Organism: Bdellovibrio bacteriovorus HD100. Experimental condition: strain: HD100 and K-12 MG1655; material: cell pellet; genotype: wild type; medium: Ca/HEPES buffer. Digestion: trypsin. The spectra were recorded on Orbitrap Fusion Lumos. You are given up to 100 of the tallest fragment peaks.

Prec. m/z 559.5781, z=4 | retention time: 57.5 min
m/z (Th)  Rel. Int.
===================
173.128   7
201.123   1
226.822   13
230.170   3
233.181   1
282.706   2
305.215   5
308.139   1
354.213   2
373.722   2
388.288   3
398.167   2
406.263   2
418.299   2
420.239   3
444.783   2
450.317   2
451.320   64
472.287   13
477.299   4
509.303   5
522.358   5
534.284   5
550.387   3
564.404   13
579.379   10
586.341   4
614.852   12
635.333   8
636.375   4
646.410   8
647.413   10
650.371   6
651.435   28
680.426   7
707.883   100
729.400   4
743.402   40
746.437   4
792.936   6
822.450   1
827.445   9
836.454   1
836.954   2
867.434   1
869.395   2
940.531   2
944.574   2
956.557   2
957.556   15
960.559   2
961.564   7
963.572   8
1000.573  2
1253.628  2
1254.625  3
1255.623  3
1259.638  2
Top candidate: [+304.2071]-TAAAIREPGGADAVSLK[+304.2071] (prob. 99%)
Modifications: a TMTpro tag on the N-terminus and a TMTpro tag on K17
Elemental formula: C85[13C]14H169N23[15N]4O30
Monoisotopic mass: 2234.2880 Da
Precursor error: -2.1 ppm
Share of listed intensity explained: 66%
Cleavages seen: 12 of 16
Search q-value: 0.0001
Protein match: Putative membrane protein with protease subunit (Bd2675, Q6MJU3)
Position in protein: 248-264
Fragment ions: 173.128 is int(SL-CO), 201.123 is int(SL), 282.706 is y2(2+), 305.215 is tag ion, 398.167 is int(PGGAD), 406.263 is b1, 444.783 is b6(2+), 451.320 is y1, 477.299 is b2, 509.303 is b7(2+), 564.404 is y2, 586.341 is b9(2+), 614.852 is b10(2+), 650.371 is b11(2+), 651.435 is y3, 707.883 is b12(2+), 743.402 is b13(2+), 792.936 is b14(2+), 827.445 is b15-H2O(2+), 836.454 is b15(2+), 836.954 is b15(2+) 13C, 1000.573 is b7-NH3